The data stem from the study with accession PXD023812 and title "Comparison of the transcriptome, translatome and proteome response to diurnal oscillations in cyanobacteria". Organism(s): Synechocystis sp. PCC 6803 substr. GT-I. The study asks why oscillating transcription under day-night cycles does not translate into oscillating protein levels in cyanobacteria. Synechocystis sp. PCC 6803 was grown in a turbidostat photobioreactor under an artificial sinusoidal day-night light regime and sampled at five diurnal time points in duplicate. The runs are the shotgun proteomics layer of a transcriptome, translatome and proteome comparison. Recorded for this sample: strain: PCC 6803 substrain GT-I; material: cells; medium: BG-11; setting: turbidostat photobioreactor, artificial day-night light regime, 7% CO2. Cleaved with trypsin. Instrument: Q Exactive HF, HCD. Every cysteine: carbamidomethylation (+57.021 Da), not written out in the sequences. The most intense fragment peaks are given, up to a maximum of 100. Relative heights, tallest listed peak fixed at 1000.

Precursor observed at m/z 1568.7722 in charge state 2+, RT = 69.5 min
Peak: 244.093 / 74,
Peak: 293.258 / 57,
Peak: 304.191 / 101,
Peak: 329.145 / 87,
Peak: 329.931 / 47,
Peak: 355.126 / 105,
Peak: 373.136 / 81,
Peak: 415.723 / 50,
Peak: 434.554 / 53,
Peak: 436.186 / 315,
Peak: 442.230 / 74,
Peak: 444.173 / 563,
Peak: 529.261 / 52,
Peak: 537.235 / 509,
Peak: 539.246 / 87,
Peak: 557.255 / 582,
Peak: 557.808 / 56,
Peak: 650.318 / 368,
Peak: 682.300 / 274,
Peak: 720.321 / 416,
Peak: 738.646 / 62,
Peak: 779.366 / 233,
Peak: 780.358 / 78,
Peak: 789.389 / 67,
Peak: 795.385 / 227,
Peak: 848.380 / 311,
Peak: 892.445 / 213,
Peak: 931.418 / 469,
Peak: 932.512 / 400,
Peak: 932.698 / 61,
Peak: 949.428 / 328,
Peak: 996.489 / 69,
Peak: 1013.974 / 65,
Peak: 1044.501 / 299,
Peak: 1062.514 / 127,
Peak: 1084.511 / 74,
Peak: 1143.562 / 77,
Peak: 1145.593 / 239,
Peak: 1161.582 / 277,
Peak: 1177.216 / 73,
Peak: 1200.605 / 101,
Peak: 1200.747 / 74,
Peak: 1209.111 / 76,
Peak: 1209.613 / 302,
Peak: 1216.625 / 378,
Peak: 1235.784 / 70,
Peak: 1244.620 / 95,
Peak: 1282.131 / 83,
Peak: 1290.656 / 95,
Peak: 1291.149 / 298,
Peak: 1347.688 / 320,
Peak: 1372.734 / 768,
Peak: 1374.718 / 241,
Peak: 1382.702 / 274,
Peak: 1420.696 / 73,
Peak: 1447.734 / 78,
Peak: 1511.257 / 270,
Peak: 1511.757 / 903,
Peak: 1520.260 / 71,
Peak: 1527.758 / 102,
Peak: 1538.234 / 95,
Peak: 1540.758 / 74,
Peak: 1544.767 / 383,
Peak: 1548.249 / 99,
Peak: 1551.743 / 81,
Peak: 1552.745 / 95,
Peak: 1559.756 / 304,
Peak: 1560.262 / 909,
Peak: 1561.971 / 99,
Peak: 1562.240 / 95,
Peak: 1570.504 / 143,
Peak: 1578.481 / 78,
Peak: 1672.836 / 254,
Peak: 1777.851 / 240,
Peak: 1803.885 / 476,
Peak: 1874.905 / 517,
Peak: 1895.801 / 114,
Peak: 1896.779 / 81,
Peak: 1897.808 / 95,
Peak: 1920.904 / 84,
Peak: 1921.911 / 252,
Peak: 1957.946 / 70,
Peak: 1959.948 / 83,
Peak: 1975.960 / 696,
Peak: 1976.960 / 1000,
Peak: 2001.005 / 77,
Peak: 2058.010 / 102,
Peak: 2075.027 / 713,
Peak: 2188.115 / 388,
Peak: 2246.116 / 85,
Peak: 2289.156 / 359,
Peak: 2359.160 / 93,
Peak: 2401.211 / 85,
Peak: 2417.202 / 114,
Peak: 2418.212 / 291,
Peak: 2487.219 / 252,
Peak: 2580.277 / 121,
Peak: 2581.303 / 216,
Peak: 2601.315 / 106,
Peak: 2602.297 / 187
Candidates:
1) DGAEALYQTIVTAMQGDRPQVLELTCEK	high
Modifications: only the fixed ones; Formula: C133H218N36O47S2; Theoretical neutral mass: 3135.5217 Da; Intensity explained: 72%; From protein: UPF0367 protein ssl1972 (ssl1972, P72925); Protein's organism: Synechocystis sp.; Neutral mass: 3135.530 Da
Explained peaks: {"y3 +CEK": 436.19, "y4 +T": 537.24, "y5 +L": 650.32, "y6 +E": 779.37, "y7 +L": 892.45, "y10 +PQV": 1216.63, "y11 +R": 1372.73, "y13 +GD": 1544.77, "y14 +Q": 1672.84, "y15 +M": 1803.89, "y16 +A": 1874.91, "y17 +T": 1975.96, "y18 +V": 2075.03, "y19 +I": 2188.12, "y20 +T": 2289.16, "y21 +Q": 2417.20, "y21^2": 1209.11, "y22 +Y": 2580.28, "y22^2": 1290.66, "y24^2 +AL": 1382.70, "y27^2 +GAE": 1511.26, "b3 +DGA": 244.09, "b4 +E": 373.14, "b5 +A": 444.17, "b6 +L": 557.26, "b7 +Y": 720.32, "b8 +Q": 848.38, "b9 +T": 949.43, "b10 +I": 1062.51, "b11 +V": 1161.58, "b18": 1920.90, "b23": 2487.22, "y13-NH3": 1527.76, "y17-H2O": 1957.95, "y18-NH3": 2058.01, "y21-NH3^2": 1200.61, "y22-NH3^2": 1282.13, "b4-H2O": 355.13, "b6-H2O": 539.25, "b9-H2O": 931.42, "b10-H2O": 1044.50, "b11-H2O": 1143.56, "b12-H2O": 1244.62, "a6": 529.26, "parent-H2O^2": 1559.76, "parent-NH3^2": 1560.26, "internal GAEA": 329.15, "y27^2 M+1": 1511.76, "y17 M+1": 1976.96, "y21 M+1": 2418.21}